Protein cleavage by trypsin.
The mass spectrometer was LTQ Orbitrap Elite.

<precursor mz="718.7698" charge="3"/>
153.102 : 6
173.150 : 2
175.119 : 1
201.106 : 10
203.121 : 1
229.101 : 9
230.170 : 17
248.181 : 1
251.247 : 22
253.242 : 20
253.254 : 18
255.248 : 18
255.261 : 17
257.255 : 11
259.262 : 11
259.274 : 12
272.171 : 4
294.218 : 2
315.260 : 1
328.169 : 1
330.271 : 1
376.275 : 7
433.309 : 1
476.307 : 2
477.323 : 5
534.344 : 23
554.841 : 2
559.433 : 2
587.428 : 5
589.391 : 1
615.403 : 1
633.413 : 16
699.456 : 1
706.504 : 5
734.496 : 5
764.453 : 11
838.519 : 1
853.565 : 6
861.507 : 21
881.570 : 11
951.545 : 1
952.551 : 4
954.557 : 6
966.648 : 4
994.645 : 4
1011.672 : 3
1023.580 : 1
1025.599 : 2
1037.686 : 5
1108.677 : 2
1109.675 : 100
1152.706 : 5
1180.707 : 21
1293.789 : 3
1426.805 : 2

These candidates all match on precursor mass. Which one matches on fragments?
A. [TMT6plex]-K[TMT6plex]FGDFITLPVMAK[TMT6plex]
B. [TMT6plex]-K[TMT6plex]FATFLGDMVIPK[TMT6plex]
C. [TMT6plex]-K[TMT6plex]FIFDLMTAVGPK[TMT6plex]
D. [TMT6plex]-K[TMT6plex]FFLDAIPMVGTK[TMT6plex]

The answer is D. b and y ions matched: 4 for A, 4 for B, 6 for C and 14 for D.

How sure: very high
Explained peaks: {"y1 +K[TMT6plex]": 376.275, "y2 +T": 477.323, "y3 +G": 534.344, "y4 +V": 633.413, "y5 +M": 764.453, "y6 +P": 861.507, "b1 +[TMT6plex]-K[TMT6plex]": 587.428, "b1++": 294.218, "b2 +F": 734.496, "b3 +F": 881.570, "b4 +L": 994.645, "b5 +D": 1109.675, "b6 +A": 1180.707, "b7 +I": 1293.789, "y4-H2O": 615.403, "a1": 559.433, "a2": 706.504, "a3": 853.565, "a4": 966.648, "int PM-CO": 201.106, "int PM": 229.101, "int PMV": 328.169, "cleaved tag": 230.170}